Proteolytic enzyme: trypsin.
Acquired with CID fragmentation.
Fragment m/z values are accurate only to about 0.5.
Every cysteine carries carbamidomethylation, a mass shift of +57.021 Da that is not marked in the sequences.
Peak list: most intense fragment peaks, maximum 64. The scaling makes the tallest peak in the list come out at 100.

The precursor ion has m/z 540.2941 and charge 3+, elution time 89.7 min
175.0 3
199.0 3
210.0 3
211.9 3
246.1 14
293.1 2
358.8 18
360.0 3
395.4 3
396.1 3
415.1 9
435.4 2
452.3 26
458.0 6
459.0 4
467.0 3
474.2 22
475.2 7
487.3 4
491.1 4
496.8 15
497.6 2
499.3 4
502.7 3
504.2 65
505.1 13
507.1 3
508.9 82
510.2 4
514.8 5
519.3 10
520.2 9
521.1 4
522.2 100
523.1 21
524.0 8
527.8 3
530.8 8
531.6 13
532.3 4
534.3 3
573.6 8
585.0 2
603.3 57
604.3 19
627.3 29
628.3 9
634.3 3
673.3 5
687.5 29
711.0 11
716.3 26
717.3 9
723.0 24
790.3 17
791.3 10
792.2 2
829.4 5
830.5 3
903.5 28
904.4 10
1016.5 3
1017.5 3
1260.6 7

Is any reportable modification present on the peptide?
No, none to report.

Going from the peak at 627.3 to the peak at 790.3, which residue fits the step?
The gap equals 163.0 and corresponds to tyrosine (Y), which has a residue mass of 163.1.

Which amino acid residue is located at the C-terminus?
R, that is, arginine.

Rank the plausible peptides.
VVEDAIYLLEDLAR
Reliability: 99%

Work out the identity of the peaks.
{"175.0": "y(1)", "199.0": "b(2)", "246.1": "y(2)", "358.8": "y(6)^2", "415.1": "y(7)^2 or a(4)", "452.3": "b(8)^2", "474.2": "y(4)", "475.2": "y(4) 13C", "496.8": "y(8)^2", "508.9": "b(9)^2", "603.3": "y(5)", "604.3": "y(5) 13C", "627.3": "b(6)", "628.3": "b(6) 13C", "687.5": "b(12)^2", "711.0": "y(12)^2", "716.3": "y(6)", "717.3": "y(6) 13C", "723.0": "b(13)^2", "790.3": "b(7)", "791.3": "b(7) 13C", "829.4": "y(7)", "830.5": "y(7) 13C", "903.5": "b(8)", "904.4": "b(8) 13C", "1016.5": "b(9)", "1260.6": "b(11)"}